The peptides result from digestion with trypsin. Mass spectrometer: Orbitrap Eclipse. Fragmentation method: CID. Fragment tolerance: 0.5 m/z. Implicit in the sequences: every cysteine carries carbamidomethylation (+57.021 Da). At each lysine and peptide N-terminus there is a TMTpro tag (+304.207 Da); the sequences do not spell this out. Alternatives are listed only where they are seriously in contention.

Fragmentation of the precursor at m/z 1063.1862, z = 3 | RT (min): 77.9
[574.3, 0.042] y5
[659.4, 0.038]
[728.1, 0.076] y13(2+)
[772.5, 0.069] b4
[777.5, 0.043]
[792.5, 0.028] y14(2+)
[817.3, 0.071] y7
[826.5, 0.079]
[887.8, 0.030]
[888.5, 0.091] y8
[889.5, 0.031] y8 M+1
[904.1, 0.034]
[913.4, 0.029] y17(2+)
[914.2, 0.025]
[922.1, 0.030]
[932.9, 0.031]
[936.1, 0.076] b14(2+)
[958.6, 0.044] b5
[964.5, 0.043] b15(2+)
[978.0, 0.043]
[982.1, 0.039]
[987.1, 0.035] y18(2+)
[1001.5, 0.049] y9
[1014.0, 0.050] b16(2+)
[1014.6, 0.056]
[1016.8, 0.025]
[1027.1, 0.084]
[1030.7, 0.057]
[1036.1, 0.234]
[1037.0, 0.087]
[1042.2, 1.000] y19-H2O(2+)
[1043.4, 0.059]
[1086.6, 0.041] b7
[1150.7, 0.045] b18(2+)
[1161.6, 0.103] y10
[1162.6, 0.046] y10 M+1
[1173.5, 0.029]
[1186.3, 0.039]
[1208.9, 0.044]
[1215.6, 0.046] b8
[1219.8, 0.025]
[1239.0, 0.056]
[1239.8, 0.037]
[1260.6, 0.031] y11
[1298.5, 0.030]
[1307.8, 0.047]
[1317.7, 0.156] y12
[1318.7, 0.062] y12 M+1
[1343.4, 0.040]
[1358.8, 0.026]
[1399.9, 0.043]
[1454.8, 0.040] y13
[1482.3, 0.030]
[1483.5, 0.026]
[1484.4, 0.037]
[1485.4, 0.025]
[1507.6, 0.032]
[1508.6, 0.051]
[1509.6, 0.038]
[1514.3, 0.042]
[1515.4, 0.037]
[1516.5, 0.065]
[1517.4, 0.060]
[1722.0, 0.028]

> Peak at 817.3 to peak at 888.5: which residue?
The difference is 71.2, which corresponds to alanine (A), residue mass 71.0.

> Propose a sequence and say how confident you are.
- PAWLWGAEM[Oxidation]GANEHGVCIANEAINTR, probability 0.99

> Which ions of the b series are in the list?
b4, b5, b7, b8, b14, b15, b16 and b18.

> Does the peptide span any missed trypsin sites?
Zero.